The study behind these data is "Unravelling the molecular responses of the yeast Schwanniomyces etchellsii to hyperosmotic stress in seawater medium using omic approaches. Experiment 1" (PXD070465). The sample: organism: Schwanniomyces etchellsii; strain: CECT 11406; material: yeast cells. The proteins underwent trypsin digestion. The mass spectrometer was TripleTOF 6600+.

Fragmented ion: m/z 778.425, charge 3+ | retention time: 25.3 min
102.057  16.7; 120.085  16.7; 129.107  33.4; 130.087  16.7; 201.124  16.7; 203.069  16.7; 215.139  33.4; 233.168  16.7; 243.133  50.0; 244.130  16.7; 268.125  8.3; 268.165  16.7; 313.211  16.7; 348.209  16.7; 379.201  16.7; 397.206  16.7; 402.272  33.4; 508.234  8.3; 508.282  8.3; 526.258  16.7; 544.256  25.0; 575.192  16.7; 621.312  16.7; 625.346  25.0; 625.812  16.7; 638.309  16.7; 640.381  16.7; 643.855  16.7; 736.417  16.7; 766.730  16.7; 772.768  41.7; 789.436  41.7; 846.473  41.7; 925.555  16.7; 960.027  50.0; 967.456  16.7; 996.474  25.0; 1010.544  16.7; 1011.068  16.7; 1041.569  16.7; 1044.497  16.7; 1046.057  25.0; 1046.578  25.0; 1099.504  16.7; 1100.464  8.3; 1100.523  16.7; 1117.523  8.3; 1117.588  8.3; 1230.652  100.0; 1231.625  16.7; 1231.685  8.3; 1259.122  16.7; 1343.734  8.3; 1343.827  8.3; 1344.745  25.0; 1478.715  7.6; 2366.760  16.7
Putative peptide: ELATEVLPHLPTAVEEDTLKK (fairly confident, 90%)
Modifications: none
Monoisotopic mass: 2332.2526 Da
Observed mass: 2332.253 Da
Interpreted peaks: 102.057 is a1; 130.087 is y1-NH3; 215.139 is a2; 243.133 is b2; 397.206 is b4-H2O; 526.258 is b5-H2O; 544.256 is b5; 736.417 is b14++; 789.436 is y14++; 960.027 is y17++; 1010.544 is y18++; 1046.057 is y19++; 1230.652 is y11; 1343.734 is y12